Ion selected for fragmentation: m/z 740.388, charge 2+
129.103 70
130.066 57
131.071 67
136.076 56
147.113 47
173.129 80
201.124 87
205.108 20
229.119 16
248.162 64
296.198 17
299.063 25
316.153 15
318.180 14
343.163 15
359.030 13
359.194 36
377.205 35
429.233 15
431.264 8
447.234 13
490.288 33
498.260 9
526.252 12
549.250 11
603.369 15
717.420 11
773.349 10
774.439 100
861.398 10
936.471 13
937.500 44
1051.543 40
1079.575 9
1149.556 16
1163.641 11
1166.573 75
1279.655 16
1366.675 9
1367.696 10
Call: LSIDNYGNLIETK
P(correct): 99%
Next best: none in contention
Modified residues: none; Backbone bonds with an ion: 12 of 12; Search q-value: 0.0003; Organism: Plasmodium falciparum; Order not shown by the fragments: none
Fragment annotation:
129.103 70 y1-H2O
130.066 57 ?
131.071 67 ?
136.076 56 immonium Y
147.113 47 y1
173.129 80 a2
201.124 87 b2
205.108 20 ?
229.119 16 ID internal
248.162 64 y2
296.198 17 b3-H2O
299.063 25 ?
316.153 15 SID internal
318.180 14 ?
343.163 15 IDN internal
359.030 13 ?
359.194 36 y3-H2O
377.205 35 y3
429.233 15 b4
431.264 8 ?
447.234 13 ?
490.288 33 y4
498.260 9 ?
526.252 12 b5-NH3
549.250 11 ?
603.369 15 y5
717.420 11 y6
773.349 10 ?
774.439 100 y7
861.398 10 ?
936.471 13 ?
937.500 44 y8
1051.543 40 y9
1079.575 9 ?
1149.556 16 y10-NH3
1163.641 11 ?
1166.573 75 y10
1279.655 16 y11
1366.675 9 y12
1367.696 10 ?

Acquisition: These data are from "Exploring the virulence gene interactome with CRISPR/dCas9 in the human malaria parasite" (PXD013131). Biological source: Plasmodium falciparum 3D7. Experimental condition: strain: 3D7. Proteins were digested with trypsin. Data were collected with HCD fragmentation on Q Exactive HF-X.